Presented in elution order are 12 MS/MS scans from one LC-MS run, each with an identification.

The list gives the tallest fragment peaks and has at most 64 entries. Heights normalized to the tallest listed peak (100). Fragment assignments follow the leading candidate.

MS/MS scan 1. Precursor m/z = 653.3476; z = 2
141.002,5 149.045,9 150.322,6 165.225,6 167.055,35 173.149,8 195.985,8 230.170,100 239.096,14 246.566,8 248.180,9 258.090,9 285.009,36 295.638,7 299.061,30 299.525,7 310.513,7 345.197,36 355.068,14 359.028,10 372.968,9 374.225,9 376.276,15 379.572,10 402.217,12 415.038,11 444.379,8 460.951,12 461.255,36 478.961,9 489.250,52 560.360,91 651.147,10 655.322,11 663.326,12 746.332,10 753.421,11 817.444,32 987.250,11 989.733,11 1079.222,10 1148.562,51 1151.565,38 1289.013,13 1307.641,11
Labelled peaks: intact tag at 230.170, b1 at 345.197, a2 at 374.225, y1 at 376.276, b2 at 402.217, a3 at 461.255, b3 at 489.250, y3 at 560.360, b5 at 746.332, y5 at 817.444
Likeliest peptide: (tmt)-DGSPC(cam)PSK(tmt)
Posterior probability: 90%
Chemical formula: C49[13C]8H94N12[15N]2O18S; Monoisotopic mass: 1304.6800 Da; Bond coverage: 5 of 7

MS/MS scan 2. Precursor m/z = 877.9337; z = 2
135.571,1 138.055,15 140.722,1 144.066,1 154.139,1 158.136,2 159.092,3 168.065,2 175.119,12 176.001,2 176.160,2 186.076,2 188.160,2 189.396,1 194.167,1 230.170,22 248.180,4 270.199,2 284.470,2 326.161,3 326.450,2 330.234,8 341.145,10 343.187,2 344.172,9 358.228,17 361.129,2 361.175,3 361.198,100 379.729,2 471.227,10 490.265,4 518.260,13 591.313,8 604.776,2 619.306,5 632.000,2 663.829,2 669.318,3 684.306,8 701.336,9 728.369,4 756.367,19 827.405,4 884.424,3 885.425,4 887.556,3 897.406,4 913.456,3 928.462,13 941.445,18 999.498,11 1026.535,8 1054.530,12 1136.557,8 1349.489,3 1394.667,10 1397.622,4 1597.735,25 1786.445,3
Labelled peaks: imm(W) at 159.092, y1 at 175.119, intact tag at 230.170, a1 at 330.234, int. PQD at 341.145, y2-H2O at 343.187, y2-NH3 at 344.172, b1 at 358.228, y2 at 361.198, b7^2 at 471.227, a2 at 490.265, b2 at 518.260, a3 at 591.313, b3 at 619.306, y5-NH3 at 684.306, y5 at 701.336, a4 at 728.369, b4 at 756.367, b5 at 827.405, b6 at 884.424, b6 M+1 at 885.425, a7 at 913.456, y8 at 928.462, b7 at 941.445, y9 at 999.498, a8 at 1026.535, b8 at 1054.530, y10 at 1136.557, b11 at 1394.667
Likeliest peptide: (tmt)-QC(cam)THAGGLPQDWR
Posterior probability: 99%
Chemical formula: C72[13C]4H116N23[15N]O22S; Monoisotopic mass: 1753.8521 Da; Bond coverage: 10 of 12

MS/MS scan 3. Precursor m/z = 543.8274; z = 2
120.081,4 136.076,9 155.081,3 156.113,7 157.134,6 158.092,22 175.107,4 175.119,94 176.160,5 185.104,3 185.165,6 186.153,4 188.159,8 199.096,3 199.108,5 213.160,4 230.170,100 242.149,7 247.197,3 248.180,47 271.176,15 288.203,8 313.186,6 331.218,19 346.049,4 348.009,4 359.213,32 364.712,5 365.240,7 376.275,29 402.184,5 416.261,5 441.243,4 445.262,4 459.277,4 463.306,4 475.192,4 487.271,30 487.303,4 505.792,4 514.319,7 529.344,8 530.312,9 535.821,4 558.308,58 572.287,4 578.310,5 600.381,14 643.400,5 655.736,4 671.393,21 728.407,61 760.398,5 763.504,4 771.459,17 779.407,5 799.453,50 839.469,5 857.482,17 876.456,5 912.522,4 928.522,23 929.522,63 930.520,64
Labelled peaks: y1-NH3 at 158.092, y1 at 175.119, intact tag at 230.170, int. AIG at 242.149, y2-NH3 at 271.176, y2 at 288.203, int. QAI at 313.186, a1 at 331.218, b1 at 359.213, y4 at 416.261, a2 at 459.277, b2 at 487.271, y5 at 529.344, a3 at 530.312, b3 at 558.308, y6 at 600.381, a4 at 643.400, b4 at 671.393, b5 at 728.407, a6 at 771.459, b6 at 799.453
Likeliest peptide: (tmt)-EQAIGAIR
Posterior probability: 99%
Chemical formula: C44[13C]4H84N13[15N]O14; Monoisotopic mass: 1085.6396 Da; Bond coverage: 7 of 7

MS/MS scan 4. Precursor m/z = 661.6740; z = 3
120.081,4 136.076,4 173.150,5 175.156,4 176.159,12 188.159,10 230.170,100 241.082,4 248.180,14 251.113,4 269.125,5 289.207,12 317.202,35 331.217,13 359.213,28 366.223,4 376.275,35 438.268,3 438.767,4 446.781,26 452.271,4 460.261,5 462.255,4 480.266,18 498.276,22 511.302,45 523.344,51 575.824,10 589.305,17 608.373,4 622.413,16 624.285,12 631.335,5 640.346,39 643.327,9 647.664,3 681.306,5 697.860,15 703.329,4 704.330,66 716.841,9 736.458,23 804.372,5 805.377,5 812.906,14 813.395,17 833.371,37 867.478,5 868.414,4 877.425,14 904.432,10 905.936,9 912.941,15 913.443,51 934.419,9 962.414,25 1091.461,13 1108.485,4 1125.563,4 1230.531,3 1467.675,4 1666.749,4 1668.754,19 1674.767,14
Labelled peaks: imm(F) at 120.081, intact tag at 230.170, a1 at 331.217, b1 at 359.213, y1 at 376.275, y5-NH3^2 at 438.268, y5^2 at 446.781, b2 at 460.261, y6^2 at 511.302, y2 at 523.344, y7^2 at 575.824, b3 at 589.305, y3 at 622.413, b8^2 at 624.285, y8-H2O^2 at 631.335, y8^2 at 640.346, b9^2 at 681.306, y9^2 at 697.860, b4 at 704.330, y4 at 736.458, b11^2 at 804.372, a5 at 805.377, y11^2 at 812.906, b5 at 833.371, a6 at 934.419, b6 at 962.414, b7 at 1091.461, b8-NH3 at 1230.531
Likeliest peptide: (tmt)-ETEDEEERNVFK(tmt)
Posterior probability: 99%
Chemical formula: C79[13C]8H137N19[15N]2O31; Monoisotopic mass: 1981.9998 Da; Bond coverage: 11 of 11

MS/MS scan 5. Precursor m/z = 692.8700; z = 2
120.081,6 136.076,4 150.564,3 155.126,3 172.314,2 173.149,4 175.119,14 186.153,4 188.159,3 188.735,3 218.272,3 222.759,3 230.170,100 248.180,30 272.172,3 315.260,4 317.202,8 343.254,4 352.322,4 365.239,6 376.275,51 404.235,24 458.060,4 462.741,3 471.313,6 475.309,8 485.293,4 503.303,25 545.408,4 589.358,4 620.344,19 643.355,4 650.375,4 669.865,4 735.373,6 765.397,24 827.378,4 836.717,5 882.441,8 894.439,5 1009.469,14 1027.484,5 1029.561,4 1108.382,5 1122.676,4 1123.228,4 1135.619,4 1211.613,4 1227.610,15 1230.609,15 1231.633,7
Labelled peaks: imm(F) at 120.081, intact tag at 230.170, b1 at 317.202, y1 at 376.275, b2 at 404.235, a3 at 475.309, b3-H2O at 485.293, b3 at 503.303, y3 at 620.344, b4 at 650.375, y4 at 735.373, b5 at 765.397, y5 at 882.441, b6 at 894.439, b7 at 1009.469
Likeliest peptide: (tmt)-SSVFDEDK(tmt)
Posterior probability: 99%
Chemical formula: C55[13C]8H99N11[15N]2O21; Monoisotopic mass: 1383.7288 Da; Bond coverage: 7 of 7

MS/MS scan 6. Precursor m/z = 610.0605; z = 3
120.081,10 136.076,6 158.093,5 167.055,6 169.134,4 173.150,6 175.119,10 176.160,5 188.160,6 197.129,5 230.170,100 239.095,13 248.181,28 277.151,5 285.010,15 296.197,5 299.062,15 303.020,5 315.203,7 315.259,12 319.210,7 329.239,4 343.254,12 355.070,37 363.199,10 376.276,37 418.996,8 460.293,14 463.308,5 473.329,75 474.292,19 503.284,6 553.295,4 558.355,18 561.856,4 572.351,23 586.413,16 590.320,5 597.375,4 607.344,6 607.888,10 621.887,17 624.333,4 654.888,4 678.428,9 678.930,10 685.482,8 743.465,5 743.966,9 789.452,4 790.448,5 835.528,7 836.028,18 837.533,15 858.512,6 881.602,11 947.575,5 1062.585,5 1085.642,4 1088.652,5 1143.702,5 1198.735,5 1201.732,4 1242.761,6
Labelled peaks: intact tag at 230.170, int. PVV at 296.197, a1 at 315.259, b1 at 343.254, y1 at 376.276, y2 at 473.329, b4^2 at 474.292, b2 at 503.284, b6^2 at 572.351, y3 at 586.413, b3 at 590.320, b7^2 at 621.887, b8^2 at 678.428, b8^2 M+1 at 678.930, y4 at 685.482, y9^2 at 743.465, y6 at 881.602, b4 at 947.575, b6 at 1143.702, b7 at 1242.761
Likeliest peptide: (tmt)-IC(cam)SK(tmt)PVVLPK(tmt)
Posterior probability: 99%
Chemical formula: C76[13C]12H153N16[15N]3O19S; Monoisotopic mass: 1827.1624 Da; Bond coverage: 8 of 9

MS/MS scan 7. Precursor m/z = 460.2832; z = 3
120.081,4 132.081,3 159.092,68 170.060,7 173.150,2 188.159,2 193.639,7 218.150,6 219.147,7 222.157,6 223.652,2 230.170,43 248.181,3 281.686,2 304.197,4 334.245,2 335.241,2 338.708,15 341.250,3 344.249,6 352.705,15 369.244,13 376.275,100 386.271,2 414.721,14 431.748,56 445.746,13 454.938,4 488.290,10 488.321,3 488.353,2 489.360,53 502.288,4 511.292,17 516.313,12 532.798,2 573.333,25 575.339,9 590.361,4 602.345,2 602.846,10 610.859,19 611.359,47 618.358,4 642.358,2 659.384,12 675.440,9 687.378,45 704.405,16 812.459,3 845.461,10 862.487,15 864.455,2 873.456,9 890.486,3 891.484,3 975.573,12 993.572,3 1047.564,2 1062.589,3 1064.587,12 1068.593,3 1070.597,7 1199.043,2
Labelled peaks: imm(F) at 120.081, imm(W) at 159.092, b1^2 at 193.639, intact tag at 230.170, b4^2 at 352.705, y1 at 376.275, b1 at 386.271, b5^2 at 445.746, y2 at 489.360, b6^2 at 502.288, b2-NH3 at 516.313, b3-NH3 at 573.333, b3 at 590.361, y3 at 675.440, b4-NH3 at 687.378, b4 at 704.405, a5 at 862.487, b5-NH3 at 873.456, b5 at 890.486, b5 M+1 at 891.484, y6 at 993.572
Likeliest peptide: (tmt)-RFGNWLK(tmt)
Posterior probability: 98%
Chemical formula: C60[13C]8H105N15[15N]2O13; Monoisotopic mass: 1377.8287 Da; Bond coverage: 5 of 6

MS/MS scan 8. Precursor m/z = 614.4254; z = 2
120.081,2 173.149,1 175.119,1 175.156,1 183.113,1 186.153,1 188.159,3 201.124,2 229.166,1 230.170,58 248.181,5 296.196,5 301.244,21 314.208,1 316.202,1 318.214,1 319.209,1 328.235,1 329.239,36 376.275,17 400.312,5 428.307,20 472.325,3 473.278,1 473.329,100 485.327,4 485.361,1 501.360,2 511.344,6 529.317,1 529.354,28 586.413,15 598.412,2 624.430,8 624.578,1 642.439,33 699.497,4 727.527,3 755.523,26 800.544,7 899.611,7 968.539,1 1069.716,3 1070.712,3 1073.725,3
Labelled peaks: int. VT-H2O at 183.113, int. VT at 201.124, intact tag at 230.170, int. VTI-H2O at 296.196, a1 at 301.244, int. VTI at 314.208, b1 at 329.239, y1 at 376.275, a2 at 400.312, b2 at 428.307, y2 at 473.329, a3 at 501.360, b3-H2O at 511.344, b3 at 529.354, y3 at 586.413, b4-H2O at 624.430, b4 at 642.439, y4 at 699.497, a5 at 727.527, b5 at 755.523, y5 at 800.544, y6 at 899.611
Likeliest peptide: (tmt)-VVTIIPK(tmt)
Posterior probability: 99%
Chemical formula: C53[13C]8H108N10[15N]2O13; Monoisotopic mass: 1226.8368 Da; Bond coverage: 6 of 6

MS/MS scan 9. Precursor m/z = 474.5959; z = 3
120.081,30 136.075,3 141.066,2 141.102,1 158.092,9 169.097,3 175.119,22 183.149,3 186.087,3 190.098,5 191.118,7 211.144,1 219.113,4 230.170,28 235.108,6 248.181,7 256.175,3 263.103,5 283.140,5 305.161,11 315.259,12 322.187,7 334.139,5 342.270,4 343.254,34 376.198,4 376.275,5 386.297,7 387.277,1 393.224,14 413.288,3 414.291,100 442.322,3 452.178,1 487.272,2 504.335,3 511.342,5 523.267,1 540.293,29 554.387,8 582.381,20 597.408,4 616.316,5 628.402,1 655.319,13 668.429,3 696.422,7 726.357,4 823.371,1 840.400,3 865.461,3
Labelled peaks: imm(F) at 120.081, int. AP-CO at 141.102, y1-NH3 at 158.092, int. AP at 169.097, y1 at 175.119, int. AN at 186.087, int. FA-CO at 191.118, int. FA at 219.113, intact tag at 230.170, int. DF-CO at 235.108, int. DF at 263.103, int. PAN at 283.140, y2-NH3 at 305.161, a1 at 315.259, y2 at 322.187, int. ADF at 334.139, b1 at 343.254, y3-NH3 at 376.198, a2 at 386.297, y3 at 393.224, b2 at 414.291, b3 at 511.342, y4-NH3 at 523.267, y4 at 540.293, a4 at 554.387, b4 at 582.381, y5 at 655.319, a5 at 668.429, b5 at 696.422, y6 at 726.357, y7-NH3 at 823.371, y7 at 840.400, b7-NH3 at 865.461
Likeliest peptide: (tmt)-IAPANADFAFR
Posterior probability: 99%
Chemical formula: C63[13C]4H101N16[15N]O17; Monoisotopic mass: 1420.7666 Da; Bond coverage: 10 of 10

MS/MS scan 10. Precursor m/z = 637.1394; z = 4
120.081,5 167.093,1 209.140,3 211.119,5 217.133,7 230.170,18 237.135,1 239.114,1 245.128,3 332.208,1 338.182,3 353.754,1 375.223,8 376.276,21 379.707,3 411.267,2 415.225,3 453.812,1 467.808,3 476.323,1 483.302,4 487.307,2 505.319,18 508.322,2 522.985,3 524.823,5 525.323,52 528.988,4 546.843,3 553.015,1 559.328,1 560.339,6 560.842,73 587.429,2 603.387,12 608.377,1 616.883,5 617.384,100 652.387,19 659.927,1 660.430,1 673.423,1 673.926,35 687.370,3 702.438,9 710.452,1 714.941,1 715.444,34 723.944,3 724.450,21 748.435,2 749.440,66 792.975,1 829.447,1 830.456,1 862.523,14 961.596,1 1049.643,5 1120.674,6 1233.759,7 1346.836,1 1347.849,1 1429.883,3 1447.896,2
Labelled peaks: imm(F) at 120.081, int. HV-CO at 209.140, int. TH-CO at 211.119, int. PF-CO at 217.133, intact tag at 230.170, int. HV at 237.135, int. TH at 239.114, int. PF at 245.128, int. THV at 338.182, y4^2 at 375.223, y1 at 376.276, b3^2 at 411.267, b4^2 at 467.808, y2-H2O at 487.307, y2 at 505.319, b5^2 at 525.323, b10^3 at 528.988, b6^2 at 560.842, b1 at 587.429, b7-H2O^2 at 608.377, b7^2 at 617.384, y3 at 652.387, b8^2 at 673.926, b9-H2O^2 at 715.444, b9^2 at 724.450, y4 at 749.440, b10^2 at 792.975, y5 at 862.523, y6 at 961.596, b5 at 1049.643, b6 at 1120.674, b7 at 1233.759, b8 at 1346.836, b8 M+1 at 1347.849, b9-H2O at 1429.883, b9 at 1447.896
Likeliest peptide: (tmt)-K(tmt)FSLDALITHVLPFEK(tmt)
Posterior probability: 99%
Chemical formula: C113[13C]12H200N23[15N]3O29; Monoisotopic mass: 2544.5288 Da; Bond coverage: 14 of 15

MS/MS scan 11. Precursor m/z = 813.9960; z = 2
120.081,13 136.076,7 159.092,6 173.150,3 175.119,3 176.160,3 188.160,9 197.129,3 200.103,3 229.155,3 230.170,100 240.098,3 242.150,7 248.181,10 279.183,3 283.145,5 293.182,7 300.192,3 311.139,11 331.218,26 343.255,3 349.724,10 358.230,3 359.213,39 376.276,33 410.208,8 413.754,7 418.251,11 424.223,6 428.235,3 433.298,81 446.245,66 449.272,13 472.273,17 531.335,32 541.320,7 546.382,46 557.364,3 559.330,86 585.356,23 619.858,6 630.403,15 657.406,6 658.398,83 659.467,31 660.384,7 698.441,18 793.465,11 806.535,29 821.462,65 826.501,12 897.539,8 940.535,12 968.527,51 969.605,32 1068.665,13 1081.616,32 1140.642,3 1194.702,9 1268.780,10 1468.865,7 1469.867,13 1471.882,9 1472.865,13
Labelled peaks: imm(F) at 120.081, imm(Y) at 136.076, intact tag at 230.170, int. YF-CO at 283.145, int. SLV at 300.192, int. YF at 311.139, a1 at 331.218, b1 at 359.213, y1 at 376.276, int. VYF at 410.208, a2 at 418.251, int. YFL at 424.223, b2-H2O at 428.235, y2 at 433.298, b2 at 446.245, a3 at 531.335, b3-H2O at 541.320, y3 at 546.382, b3 at 559.330, a4 at 630.403, b4 at 658.398, y4 at 659.467, a5 at 793.465, y5 at 806.535, b5 at 821.462, a6 at 940.535, b6 at 968.527, y6 at 969.605, y7 at 1068.665, b7 at 1081.616, b8 at 1194.702, y9 at 1268.780
Likeliest peptide: (tmt)-ESLVYFLIGK(tmt)
Posterior probability: 99%
Chemical formula: C73[13C]8H129N13[15N]2O19; Monoisotopic mass: 1625.9798 Da; Bond coverage: 9 of 9

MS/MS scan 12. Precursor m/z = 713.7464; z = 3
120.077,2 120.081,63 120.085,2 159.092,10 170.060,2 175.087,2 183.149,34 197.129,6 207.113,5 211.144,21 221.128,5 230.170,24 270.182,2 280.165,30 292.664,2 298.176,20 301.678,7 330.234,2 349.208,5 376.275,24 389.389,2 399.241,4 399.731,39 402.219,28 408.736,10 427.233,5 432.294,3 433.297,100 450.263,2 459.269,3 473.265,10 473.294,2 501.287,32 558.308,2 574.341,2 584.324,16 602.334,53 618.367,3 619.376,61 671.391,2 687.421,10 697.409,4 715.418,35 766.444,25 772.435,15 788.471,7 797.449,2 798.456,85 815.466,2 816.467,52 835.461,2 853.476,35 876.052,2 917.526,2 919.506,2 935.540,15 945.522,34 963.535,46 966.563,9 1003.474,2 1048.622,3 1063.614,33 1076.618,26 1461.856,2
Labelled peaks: imm(F) at 120.081, imm(W) at 159.092, int. LP-CO at 183.149, int. LP at 211.144, intact tag at 230.170, int. PLS-H2O at 280.165, int. PLS at 298.176, y3-NH3^2 at 301.678, y1 at 376.275, b2 at 402.219, y2 at 433.297, a3 at 473.294, b3 at 501.287, a4 at 574.341, b4-H2O at 584.324, b4 at 602.334, y3 at 619.376, a5 at 687.421, b5-H2O at 697.409, b5 at 715.418, y4 at 766.444, a6 at 788.471, b6-H2O at 798.456, b6 at 816.467, y5-H2O at 835.461, y5 at 853.476, a7 at 935.540, b7-H2O at 945.522, b7 at 963.535, y6 at 966.563, a8 at 1048.622, y7 at 1063.614, b8 at 1076.618
Likeliest peptide: (tmt)-GDVTLTFLPLSFWGK(tmt)
Posterior probability: 99%
Chemical formula: C98[13C]8H161N19[15N]2O25; Monoisotopic mass: 2138.2182 Da; Bond coverage: 13 of 14

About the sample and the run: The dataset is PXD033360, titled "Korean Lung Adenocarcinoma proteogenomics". The sample derives from Homo sapiens. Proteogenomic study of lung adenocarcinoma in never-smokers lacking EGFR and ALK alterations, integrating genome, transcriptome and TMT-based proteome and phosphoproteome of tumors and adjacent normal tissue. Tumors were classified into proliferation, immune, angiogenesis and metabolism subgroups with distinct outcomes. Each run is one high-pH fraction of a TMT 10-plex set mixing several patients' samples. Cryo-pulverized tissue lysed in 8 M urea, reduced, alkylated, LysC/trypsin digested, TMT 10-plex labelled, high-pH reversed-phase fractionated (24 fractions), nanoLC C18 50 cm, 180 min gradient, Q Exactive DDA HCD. Sample conditions: material: lung tissue; clinical group: never-smoker lung adenocarcinoma without EGFR or ALK alteration; extract: tryptic peptides, high-pH reversed-phase fraction, global proteome; fraction: 5. Protease for the digest: trypsin. MS/MS on Q Exactive, fragmentation by HCD.